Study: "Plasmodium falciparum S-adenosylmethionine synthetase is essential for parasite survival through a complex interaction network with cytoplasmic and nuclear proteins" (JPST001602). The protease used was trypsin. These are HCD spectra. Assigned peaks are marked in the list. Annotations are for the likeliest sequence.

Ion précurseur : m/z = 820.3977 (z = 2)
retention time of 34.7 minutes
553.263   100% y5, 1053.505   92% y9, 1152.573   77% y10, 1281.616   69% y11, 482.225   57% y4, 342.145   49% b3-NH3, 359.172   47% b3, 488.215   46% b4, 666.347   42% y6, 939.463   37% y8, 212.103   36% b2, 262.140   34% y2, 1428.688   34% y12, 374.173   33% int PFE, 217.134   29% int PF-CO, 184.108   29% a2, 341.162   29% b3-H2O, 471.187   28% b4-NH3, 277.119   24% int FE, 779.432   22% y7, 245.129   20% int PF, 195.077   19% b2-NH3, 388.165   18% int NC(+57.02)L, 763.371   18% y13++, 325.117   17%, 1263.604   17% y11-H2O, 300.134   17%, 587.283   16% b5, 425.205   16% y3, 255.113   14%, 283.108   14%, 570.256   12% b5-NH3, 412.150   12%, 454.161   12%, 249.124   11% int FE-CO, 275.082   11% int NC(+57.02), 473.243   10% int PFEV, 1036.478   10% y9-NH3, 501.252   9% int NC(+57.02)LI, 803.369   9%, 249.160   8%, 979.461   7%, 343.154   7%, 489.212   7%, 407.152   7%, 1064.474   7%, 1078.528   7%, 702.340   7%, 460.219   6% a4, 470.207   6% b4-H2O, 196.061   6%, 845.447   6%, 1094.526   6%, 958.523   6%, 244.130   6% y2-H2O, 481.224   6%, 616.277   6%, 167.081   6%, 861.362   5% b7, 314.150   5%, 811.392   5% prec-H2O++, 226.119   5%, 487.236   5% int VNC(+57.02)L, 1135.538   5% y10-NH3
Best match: NPFEVNC(+57.02)LIAGYDK
How sure: 0.99
PTMs: carbamidomethylation on C7
Elemental formula: C73H110N18O23S
Theoretical neutral mass: 1638.7712 Da
Precursor error: +5.9 ppm
Share of listed intensity explained: 85%
Bonds covered: 12 of 13
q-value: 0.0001
Observed mass: 1638.781 Da